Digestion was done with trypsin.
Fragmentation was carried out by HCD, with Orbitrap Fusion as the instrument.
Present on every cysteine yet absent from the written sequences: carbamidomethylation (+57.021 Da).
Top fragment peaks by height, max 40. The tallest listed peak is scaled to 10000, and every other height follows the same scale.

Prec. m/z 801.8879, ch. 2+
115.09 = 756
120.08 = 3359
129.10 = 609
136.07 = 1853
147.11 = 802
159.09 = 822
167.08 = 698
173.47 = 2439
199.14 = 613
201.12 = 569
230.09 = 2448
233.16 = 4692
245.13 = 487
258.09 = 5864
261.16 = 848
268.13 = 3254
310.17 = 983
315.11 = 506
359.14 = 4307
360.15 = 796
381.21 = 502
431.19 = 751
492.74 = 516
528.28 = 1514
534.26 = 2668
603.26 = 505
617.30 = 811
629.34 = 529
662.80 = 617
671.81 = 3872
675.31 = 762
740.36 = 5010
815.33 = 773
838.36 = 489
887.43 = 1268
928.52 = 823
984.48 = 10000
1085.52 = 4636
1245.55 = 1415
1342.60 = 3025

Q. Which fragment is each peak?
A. 147.11 is y1 | 310.17 is y2 | 381.21 is y3 | 528.28 is y4 | 740.36 is y6 | 887.43 is y7 | 984.48 is y8 | 492.74 is y8^2 | 1085.52 is y9 | 1245.55 is y10 | 1342.60 is y11 | 671.81 is y11^2 | 261.16 is b2 | 129.10 is y1-18 | 534.26 is y9-18^2 | 662.80 is y11-18^2 | 233.16 is a2 | 230.09 is int PC-28 | 245.13 is int PF | 258.09 is int PC | 359.14 is int PCT | 431.19 is int PDFA | 603.26 is int PCTPF | 675.31 is int PFPDFA | 120.08 is imm(F) | 136.07 is imm(Y)

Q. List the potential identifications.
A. FIPCTPFPDFAYK (near certain)